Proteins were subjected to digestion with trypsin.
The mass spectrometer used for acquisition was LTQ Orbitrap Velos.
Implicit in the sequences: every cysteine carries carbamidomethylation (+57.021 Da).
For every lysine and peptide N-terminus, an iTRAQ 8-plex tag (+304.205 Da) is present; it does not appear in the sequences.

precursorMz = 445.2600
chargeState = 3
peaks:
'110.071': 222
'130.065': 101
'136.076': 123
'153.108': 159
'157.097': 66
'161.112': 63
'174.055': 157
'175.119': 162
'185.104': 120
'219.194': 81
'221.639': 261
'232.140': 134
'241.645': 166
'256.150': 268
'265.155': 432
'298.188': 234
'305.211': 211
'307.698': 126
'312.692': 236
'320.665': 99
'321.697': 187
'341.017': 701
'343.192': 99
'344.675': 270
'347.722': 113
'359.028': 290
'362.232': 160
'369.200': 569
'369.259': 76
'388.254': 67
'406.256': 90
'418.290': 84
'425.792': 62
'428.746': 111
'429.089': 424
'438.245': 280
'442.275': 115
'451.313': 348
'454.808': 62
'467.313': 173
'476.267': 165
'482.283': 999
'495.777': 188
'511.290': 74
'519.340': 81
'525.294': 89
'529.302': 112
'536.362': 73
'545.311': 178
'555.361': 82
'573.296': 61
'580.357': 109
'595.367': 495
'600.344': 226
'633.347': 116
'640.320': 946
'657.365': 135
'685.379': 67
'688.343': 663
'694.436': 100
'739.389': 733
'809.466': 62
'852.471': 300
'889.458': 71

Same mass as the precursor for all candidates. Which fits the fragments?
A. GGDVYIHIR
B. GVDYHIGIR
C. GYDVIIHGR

GYDVIIHGR, listed as C. Matched fragment ions of the b and y series: 3 for A, 5 for B and 16 for C.

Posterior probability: 90%
Identified fragments: [(110.071, "imm H"), (136.076, "imm Y"), (175.119, "y1+"), (185.104, "y3++"), (232.140, "y2+"), (241.645, "y4++"), (298.188, "y5++"), (305.211, "cleaved tag"), (347.722, "y6++"), (362.232, "b1+"), (369.200, "y3+"), (482.283, "y4+"), (525.294, "b2+"), (595.367, "y5+"), (640.320, "b3+"), (694.436, "y6+"), (739.389, "b4+"), (809.466, "y7+"), (852.471, "b5+")]